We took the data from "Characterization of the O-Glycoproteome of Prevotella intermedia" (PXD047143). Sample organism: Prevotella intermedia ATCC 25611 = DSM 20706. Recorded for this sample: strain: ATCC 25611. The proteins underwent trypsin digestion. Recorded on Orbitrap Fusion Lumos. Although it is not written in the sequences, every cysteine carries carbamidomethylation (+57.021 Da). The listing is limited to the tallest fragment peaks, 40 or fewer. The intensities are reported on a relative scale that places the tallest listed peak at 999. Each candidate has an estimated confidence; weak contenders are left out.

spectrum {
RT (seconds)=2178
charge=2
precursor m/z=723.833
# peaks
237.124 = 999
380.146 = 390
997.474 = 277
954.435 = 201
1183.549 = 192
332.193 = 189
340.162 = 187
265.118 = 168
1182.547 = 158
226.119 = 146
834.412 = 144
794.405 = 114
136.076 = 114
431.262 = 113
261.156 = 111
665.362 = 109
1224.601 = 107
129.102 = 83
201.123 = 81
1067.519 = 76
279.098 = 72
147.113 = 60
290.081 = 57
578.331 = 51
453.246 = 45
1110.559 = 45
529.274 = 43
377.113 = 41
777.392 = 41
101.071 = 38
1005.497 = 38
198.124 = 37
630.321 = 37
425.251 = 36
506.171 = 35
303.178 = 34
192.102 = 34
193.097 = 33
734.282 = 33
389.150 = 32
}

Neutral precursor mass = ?
The m/z less the proton mass (1.00728), all multiplied by 2, is 1445.651 Da.

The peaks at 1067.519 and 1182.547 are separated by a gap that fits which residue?
They sit 115.028 apart, and that matches aspartate (D) (residue mass 115.027).

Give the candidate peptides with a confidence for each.
TYDLCESFVANK
Certainty: near certain, 99%

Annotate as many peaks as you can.
  129.102 y1-H2O
  136.076 immonium Y
  147.113 y1
  237.124 a2
  261.156 y2
  265.118 b2
  279.098 internal-YD
  290.081 internal-CE
  332.193 y3
  377.113 internal-CES
  380.146 b3
  389.150 internal-DLC
  431.262 y4
  578.331 y5
  665.362 y6
  794.405 y7
  954.435 y8
  1067.519 y9
  1182.547 y10
  1183.549 y10 13C

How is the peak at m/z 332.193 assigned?
The annotation at m/z 332.193 is y3, which stands for the last 3 residues (ANK), charge 1+.

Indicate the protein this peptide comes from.
Aminopeptidase (CTM62_00280, A0A2D3L420), residues 74 to 85 (not unique: other genes encoding it, 5).

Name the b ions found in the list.
b2 and b3.

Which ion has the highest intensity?
m/z 237.124 is due to a2, that is, the first 2 residues (TY), charge 1+, minus CO.